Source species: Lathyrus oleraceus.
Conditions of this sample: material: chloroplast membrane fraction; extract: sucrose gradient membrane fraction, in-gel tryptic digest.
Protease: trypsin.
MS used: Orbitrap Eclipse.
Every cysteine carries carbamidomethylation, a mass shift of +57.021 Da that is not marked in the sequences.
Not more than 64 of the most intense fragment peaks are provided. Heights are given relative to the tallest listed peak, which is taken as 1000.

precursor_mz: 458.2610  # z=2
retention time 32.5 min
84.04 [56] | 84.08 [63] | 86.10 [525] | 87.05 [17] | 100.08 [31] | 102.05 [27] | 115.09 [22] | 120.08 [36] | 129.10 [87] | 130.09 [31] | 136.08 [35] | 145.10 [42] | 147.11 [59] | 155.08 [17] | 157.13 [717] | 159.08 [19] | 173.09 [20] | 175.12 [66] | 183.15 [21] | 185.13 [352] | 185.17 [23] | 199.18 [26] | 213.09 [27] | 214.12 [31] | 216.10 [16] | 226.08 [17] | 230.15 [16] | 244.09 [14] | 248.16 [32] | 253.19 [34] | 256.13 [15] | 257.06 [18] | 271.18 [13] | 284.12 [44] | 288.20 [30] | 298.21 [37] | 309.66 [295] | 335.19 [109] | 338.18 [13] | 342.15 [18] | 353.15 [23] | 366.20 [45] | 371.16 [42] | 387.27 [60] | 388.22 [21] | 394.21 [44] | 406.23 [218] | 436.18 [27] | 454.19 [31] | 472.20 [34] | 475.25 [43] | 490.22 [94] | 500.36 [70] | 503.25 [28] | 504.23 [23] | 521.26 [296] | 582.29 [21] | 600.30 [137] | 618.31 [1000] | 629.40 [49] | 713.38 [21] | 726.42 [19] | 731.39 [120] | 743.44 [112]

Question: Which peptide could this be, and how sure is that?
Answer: ALLPN[Deamidated]ASTK 99%

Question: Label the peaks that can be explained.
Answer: y6 (618.31), a2 (157.13), imm(L/I) (86.10), b2 (185.13), y5 (521.26), y6^2+ (309.66), y4 (406.23), y6-H2O (600.30), y7 (731.39), y3 (335.19), y1-H2O (129.10), imm(K-NH3) (84.08), y1 (147.11), y7^2+ (366.20), int PN[Deamidated]A (284.12), int PN[Deamidated]AS (371.16), b3 (298.21), int PN[Deamidated]AST (472.20), y2 (248.16), y1-NH3 (130.09), y5-H2O (503.25), int PN[Deamidated] (213.09), y5-NH3 (504.23), y7-H2O (713.38), y4-H2O (388.22), int AS (159.08), y2-H2O (230.15)

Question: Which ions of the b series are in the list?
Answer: b2 and b3.

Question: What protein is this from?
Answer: ATP-dependent Clp protease proteolytic subunit (KIW84_065795, A0A9D5AAQ2, Pisum sativum), residues 254 to 262.

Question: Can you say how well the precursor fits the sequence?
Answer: The expected m/z is 458.2609, making the error +0.2 ppm.

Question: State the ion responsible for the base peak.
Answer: At m/z 618.31: y6, corresponding to the last 6 residues (PNASTK), charge 1+.